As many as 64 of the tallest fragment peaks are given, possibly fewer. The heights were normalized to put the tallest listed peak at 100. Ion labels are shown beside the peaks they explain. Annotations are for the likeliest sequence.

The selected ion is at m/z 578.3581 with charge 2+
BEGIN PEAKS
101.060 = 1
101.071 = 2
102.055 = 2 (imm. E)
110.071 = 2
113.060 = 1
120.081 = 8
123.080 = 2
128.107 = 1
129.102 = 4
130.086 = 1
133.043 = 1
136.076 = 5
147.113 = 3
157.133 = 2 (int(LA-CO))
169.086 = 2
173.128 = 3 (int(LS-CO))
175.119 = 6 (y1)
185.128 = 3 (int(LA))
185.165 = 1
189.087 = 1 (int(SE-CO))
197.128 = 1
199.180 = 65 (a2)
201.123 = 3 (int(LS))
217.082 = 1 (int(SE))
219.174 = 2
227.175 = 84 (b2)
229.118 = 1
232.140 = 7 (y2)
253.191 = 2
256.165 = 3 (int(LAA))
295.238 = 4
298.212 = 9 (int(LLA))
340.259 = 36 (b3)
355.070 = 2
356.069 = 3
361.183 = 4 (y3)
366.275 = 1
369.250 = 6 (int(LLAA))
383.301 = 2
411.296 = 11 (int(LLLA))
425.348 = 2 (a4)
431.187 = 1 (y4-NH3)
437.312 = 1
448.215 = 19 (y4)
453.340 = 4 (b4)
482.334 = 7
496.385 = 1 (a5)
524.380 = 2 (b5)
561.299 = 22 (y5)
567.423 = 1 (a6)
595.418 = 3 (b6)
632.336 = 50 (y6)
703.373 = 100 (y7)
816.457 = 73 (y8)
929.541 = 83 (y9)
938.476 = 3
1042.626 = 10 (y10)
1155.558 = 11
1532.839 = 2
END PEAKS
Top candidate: ILLLAALSEGR (0.99)
Mods: none | Matched intensity: 89% | Cleavages seen: 10 of 10 | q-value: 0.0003 | Precursor neutral mass: 1154.702 Da | Order taken from the database: none

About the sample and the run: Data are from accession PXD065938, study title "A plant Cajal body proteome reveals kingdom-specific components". Biological source: Nicotiana benthamiana. The sample: material: leaf nuclear fractions and isolated Cajal bodies; extract: fluorescence-activated sorted nuclei and particles, crosslink reversed; method: label-free, Orbitrap Exploris 480, top20 HCD; pooled peak list. The proteins underwent trypsin digestion. Fragments with a clear isotope pattern were recalculated as singly charged ions.